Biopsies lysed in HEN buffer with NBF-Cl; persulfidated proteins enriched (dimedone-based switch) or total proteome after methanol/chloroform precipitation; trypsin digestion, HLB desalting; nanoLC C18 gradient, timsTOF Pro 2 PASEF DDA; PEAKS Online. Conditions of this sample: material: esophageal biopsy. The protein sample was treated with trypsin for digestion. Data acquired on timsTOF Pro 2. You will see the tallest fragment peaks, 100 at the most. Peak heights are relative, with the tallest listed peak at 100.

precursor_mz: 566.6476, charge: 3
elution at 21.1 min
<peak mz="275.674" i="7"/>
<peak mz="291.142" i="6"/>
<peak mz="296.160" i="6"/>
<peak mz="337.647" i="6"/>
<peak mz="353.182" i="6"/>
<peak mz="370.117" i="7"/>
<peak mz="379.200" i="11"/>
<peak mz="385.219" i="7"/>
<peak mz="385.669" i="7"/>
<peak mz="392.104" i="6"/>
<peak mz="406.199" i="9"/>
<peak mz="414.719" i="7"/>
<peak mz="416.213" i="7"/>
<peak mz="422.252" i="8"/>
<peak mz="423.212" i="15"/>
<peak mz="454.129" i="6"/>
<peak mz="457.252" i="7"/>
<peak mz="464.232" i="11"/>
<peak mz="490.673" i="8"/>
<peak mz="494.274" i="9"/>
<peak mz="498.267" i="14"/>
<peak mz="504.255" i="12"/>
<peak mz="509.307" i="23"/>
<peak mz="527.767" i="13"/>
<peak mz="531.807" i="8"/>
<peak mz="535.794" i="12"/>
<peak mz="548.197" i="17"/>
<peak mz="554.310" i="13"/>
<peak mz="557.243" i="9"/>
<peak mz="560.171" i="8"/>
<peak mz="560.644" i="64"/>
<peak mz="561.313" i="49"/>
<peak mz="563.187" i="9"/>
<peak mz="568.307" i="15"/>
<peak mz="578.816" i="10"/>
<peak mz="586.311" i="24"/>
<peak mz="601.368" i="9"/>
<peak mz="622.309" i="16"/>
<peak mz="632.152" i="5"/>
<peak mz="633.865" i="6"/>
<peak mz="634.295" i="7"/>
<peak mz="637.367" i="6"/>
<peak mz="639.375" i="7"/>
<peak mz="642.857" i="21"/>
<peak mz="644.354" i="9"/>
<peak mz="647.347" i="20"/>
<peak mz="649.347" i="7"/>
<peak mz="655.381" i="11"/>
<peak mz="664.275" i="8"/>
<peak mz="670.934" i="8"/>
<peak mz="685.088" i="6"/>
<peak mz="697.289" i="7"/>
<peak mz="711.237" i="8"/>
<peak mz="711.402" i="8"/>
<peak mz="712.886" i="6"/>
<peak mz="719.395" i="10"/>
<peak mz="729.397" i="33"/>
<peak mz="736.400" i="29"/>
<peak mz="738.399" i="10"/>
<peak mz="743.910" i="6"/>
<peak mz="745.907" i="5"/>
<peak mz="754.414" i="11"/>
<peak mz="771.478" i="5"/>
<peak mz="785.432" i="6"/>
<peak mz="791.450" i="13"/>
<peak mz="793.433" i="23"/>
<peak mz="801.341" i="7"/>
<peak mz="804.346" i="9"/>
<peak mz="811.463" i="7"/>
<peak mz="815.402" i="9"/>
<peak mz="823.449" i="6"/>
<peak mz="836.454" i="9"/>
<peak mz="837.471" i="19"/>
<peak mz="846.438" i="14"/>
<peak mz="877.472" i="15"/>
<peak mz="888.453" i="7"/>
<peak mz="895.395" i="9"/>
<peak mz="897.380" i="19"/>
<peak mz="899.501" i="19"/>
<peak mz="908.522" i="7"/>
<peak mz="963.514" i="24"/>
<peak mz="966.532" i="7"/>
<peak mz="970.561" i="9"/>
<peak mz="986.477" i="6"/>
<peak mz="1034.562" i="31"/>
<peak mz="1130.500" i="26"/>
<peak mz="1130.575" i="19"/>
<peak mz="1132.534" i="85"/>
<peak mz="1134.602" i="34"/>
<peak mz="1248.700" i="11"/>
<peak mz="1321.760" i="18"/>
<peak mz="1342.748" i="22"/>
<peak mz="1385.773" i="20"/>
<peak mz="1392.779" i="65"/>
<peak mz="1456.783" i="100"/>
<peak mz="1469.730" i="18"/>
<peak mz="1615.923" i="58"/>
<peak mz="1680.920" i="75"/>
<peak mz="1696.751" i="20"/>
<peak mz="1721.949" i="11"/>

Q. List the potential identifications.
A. QIATLHAQVADM(ox)KKK
P(correct): 0.99

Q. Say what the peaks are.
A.
* 275.674 = y4^2+
* 296.160 = b3-17
* 509.307 = b5-18
* 560.644 = parent-18^3+
* 586.311 = y10^2+
* 601.368 = y5-64
* 633.865 = y11-18^2+
* 642.857 = y11^2+
* 647.347 = b6-17
* 736.400 = y6
* 785.432 = y14^2+
* 846.438 = b8-17
* 963.514 = y8
* 970.561 = y9-64
* 1034.562 = y9
* 1130.575 = b11-18
* 1321.760 = y12-64
* 1385.773 = y12
* 1456.783 = y13

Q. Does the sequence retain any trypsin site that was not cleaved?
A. Uncut after K13 and K14; total 2.

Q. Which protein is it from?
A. Myosin-9 (MYH9, P35579), residues 1358 to 1372.

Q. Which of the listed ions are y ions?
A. y4, y6, y8, y9, y10, y11, y12, y13 and y14.

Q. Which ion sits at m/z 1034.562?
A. The ion at m/z 1034.562 is y9, corresponding to the last 9 residues (AQVADMKKK), charge 1+.